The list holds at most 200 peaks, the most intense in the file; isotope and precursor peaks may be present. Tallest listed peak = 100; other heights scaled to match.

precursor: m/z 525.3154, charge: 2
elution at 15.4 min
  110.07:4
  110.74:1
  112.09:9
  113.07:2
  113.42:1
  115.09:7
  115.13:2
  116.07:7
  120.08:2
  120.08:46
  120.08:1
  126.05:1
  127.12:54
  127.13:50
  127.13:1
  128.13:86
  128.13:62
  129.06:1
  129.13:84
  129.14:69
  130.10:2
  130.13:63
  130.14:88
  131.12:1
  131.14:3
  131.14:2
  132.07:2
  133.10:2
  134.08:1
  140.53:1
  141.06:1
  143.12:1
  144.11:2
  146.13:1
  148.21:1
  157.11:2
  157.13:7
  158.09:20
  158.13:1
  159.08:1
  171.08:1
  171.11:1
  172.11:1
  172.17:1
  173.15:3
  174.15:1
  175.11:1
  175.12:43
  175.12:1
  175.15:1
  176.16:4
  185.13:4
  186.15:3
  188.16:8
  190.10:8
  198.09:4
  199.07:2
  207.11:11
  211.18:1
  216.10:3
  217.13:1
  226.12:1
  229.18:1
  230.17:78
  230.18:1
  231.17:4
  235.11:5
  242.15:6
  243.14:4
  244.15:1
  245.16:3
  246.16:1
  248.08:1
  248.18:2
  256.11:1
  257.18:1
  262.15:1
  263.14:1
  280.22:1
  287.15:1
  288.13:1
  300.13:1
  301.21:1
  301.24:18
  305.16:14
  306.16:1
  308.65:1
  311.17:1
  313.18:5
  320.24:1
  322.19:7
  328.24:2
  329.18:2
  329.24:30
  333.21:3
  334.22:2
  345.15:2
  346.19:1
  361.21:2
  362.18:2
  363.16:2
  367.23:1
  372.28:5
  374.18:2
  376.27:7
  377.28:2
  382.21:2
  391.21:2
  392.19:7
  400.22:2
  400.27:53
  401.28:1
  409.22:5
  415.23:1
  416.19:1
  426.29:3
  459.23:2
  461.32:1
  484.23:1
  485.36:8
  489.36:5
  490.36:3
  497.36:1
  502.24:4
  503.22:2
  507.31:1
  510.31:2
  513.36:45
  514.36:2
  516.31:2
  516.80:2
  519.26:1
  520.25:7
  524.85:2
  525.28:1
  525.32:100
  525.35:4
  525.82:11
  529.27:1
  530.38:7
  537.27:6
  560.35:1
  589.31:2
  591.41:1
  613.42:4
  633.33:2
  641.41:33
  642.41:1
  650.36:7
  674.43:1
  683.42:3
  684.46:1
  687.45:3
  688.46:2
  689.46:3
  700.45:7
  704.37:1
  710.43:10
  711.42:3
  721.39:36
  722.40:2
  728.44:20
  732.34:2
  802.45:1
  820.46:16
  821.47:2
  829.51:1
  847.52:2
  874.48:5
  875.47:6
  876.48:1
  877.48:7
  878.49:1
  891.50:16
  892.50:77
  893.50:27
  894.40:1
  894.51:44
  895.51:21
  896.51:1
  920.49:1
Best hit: (+229.16)-VAIQSFR (prob. 99%)
Molecular formula: C45[13C]4H81N12[15N]O12; Calculated monoisotopic mass: 1048.6232 Da; Mass error: -6.6 ppm; Share of listed intensity explained: 75%; Cleavages seen: 6 of 6; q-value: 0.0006; Observed mass: 1048.616 Da
Peak identities: immonium R-NH3 = 112.09, immonium F = 120.08, tag reporter = 127.12, tag reporter = 127.13, tag reporter = 127.13, tag reporter = 128.13, tag reporter = 128.13, tag reporter = 129.13, tag reporter = 129.14, tag reporter = 130.13, tag reporter = 130.14, tag reporter = 131.14, tag reporter = 131.14, y1-H2O = 157.11, int. AI-CO = 157.13, y1-NH3 = 158.09, int. AI-CO+i = 158.13, y1 = 175.12, int. AI = 185.13, int. QS-H2O = 198.09, int. SF-CO = 207.11, int. QS = 216.10, whole tag = 230.17, whole tag+i = 231.17, int. SF = 235.11, int. IQ = 242.15, a1 = 301.24, y2-NH3 = 305.16, y2-NH3+i = 306.16, int. IQS-H2O = 311.17, int. AIQ = 313.18, y2 = 322.19, int. IQS = 329.18, b1 = 329.24, int. QSF-H2O = 345.15, int. QSF = 363.16, a2 = 372.28, y3-H2O = 391.21, y3-NH3 = 392.19, int. AIQS = 400.22, b2 = 400.27, b2+i = 401.28, y3 = 409.22, a3 = 485.36, b3 = 513.36, b3+i = 514.36, precursor-H2O²⁺ = 516.31, precursor-NH3²⁺ = 516.80, y4-H2O = 519.26, y4-NH3 = 520.25, precursor²⁺ = 525.32, precursor²⁺+i = 525.82, y4 = 537.27, a4 = 613.42, y5-NH3 = 633.33, b4 = 641.41, b4+i = 642.41, y5 = 650.36, a5 = 700.45, y6-NH3 = 704.37, b5-H2O = 710.43, b5-NH3 = 711.42, y6 = 721.39, y6+i = 722.40, b5 = 728.44

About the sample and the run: Digestion of the proteins employed trypsin. The method of fragmentation was HCD.